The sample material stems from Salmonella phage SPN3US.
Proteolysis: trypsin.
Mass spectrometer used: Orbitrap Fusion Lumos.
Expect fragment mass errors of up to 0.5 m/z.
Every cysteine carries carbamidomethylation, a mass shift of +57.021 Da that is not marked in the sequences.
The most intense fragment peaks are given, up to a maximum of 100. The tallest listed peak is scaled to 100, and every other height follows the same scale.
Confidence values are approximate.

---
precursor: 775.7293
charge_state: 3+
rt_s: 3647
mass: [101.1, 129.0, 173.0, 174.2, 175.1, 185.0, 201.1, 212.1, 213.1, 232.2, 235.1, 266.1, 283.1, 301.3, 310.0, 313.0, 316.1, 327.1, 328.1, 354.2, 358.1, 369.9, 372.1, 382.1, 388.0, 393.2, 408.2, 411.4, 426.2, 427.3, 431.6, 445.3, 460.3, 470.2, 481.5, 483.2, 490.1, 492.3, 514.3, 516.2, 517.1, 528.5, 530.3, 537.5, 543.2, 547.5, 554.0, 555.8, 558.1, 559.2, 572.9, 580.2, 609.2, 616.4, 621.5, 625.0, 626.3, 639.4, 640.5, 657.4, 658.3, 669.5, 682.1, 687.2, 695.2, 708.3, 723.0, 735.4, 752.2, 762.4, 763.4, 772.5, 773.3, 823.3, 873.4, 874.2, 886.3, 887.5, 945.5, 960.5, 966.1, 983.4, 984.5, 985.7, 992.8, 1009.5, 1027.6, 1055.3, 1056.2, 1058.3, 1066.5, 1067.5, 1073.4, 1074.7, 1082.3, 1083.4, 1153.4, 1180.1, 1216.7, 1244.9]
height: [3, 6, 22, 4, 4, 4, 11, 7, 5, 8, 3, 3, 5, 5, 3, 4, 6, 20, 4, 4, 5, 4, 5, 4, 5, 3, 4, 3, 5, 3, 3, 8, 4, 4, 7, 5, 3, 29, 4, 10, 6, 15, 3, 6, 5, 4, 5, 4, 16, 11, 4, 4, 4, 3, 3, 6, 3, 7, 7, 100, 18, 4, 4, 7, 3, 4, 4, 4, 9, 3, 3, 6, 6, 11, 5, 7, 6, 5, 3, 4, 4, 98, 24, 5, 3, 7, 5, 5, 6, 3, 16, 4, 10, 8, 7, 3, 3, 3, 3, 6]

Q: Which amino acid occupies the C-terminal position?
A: Arginine (R).

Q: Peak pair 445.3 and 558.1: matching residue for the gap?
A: The difference is 112.8, which corresponds to leucine or isoleucine (L/I), residue mass 113.1.

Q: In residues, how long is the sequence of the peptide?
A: Residues: 22.

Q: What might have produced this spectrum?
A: SLDELKDGSQVAVPNDPTNLGR
Estimated probability: 0.99
Other possibilities: nothing close

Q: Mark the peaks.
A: 657.4 [y6+] | 983.4 [y9+] | 492.3 [y9++] | 984.5 [y9+ iso1] | 173.0 [a2+ or y3++] | 327.1 [y3-H2O+] | 658.3 [y6+ iso1] | 558.1 [b5+] | 201.1 [b2+] | 1073.4 [b10+] | 232.2 [y2+] | 445.3 [b4+] | 316.1 [b3+] | 772.5 [y7+] | 886.3 [y8+] | 175.1 [y1+] | 1153.4 [y11+] | 945.5 [b9+]

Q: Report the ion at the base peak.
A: Ion y6+ is the peak at m/z 657.4: the last 6 residues (PTNLGR), charge 1+.